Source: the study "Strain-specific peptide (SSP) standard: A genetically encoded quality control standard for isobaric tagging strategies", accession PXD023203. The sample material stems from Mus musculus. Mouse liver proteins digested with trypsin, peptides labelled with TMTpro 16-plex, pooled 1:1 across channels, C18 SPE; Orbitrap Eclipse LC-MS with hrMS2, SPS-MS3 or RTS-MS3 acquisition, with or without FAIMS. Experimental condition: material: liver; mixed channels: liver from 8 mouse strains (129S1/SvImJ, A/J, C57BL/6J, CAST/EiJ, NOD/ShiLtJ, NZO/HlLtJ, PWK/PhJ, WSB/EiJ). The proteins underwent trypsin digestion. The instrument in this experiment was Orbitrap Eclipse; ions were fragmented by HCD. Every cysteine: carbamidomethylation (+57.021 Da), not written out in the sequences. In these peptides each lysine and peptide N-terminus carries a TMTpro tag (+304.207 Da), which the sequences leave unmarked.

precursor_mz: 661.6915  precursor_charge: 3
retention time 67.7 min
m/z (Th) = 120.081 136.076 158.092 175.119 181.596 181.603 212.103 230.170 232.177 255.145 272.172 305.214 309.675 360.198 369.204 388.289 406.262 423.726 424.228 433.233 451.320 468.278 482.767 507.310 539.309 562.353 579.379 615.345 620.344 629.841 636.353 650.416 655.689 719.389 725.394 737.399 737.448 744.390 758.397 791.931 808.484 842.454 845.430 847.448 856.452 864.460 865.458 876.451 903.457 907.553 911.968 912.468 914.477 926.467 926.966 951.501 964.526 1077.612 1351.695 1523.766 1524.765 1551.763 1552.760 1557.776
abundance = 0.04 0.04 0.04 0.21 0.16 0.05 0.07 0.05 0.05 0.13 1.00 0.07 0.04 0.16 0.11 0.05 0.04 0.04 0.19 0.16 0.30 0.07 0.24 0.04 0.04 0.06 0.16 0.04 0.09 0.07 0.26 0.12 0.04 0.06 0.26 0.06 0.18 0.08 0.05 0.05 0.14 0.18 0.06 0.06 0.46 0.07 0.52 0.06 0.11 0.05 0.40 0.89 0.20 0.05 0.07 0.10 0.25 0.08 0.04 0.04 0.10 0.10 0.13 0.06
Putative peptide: YFETAVSRPGLGEPR, 99%
Mods: only the fixed ones
Chemical formula: C83[13C]7H140N22[15N]2O26
Monoisotopic mass: 1982.0546 Da
Precursor error: -1.0 ppm
Residues the ladder does not order: A5-R8, P9-G12
Explained peaks: y1 = 175.119; y2 = 272.172; y7 = 725.394; y12++ = 620.344; y14++ = 758.397; b1 = 468.278; b2 = 615.345; b3 = 744.390; b4 = 845.430; b8++ = 629.841; b12++ = 791.931; b13++ = 856.452; y1-NH3 = 158.092; y2-NH3 = 255.145; y9-NH3 = 951.501; y13-NH3 = 1351.695; b13-H2O++ = 847.448; parent-H2O+++ = 655.689; immonium F = 120.081; immonium Y = 136.076; whole tag = 305.214